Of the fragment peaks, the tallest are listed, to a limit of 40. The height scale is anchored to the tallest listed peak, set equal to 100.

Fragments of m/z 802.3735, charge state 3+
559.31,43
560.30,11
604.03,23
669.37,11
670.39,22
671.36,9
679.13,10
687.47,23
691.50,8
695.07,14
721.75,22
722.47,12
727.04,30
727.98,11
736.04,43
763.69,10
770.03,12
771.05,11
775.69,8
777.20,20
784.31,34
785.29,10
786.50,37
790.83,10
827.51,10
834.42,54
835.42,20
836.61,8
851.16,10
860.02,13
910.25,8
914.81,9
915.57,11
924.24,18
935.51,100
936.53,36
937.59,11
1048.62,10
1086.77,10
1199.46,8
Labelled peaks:
* 559.31 = y(5)
* 560.30 = y(5) iso1
* 604.03 = b(10)^2
* 669.37 = y(6)-H2O
* 687.47 = y(6)
* 727.04 = b(12)-H2O^2
* 736.04 = b(12)^2
* 786.50 = b(13)^2
* 827.51 = b(7)
* 834.42 = y(7)
* 835.42 = y(7) iso1
* 860.02 = b(14)^2
* 935.51 = y(8)
* 936.53 = y(8) iso1
* 1048.62 = y(9)
* 1086.77 = b(18)^2
* 1199.46 = y(10)
Assignment: IKHFDGEDYTC(triox)ITFQPDLSK
Confidence in the match: 40%

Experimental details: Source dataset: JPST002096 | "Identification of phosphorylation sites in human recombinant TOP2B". Sampled organism(s): Homo sapiens. The study asks how ERK1 and ERK2 regulate TOP2B during immediate early gene transcription. Recombinant deubiquitinated human TOP2B purified from HEK293 cells was phosphorylated in vitro by ERK1 or ERK2 forms, or given kinase storage buffer only, and the TOP2B gel band was analysed to map phosphorylation sites. Peptides were produced with trypsin as the protease. Fragmented using CID. MS2 resolution: low (0.5 m/z tolerance).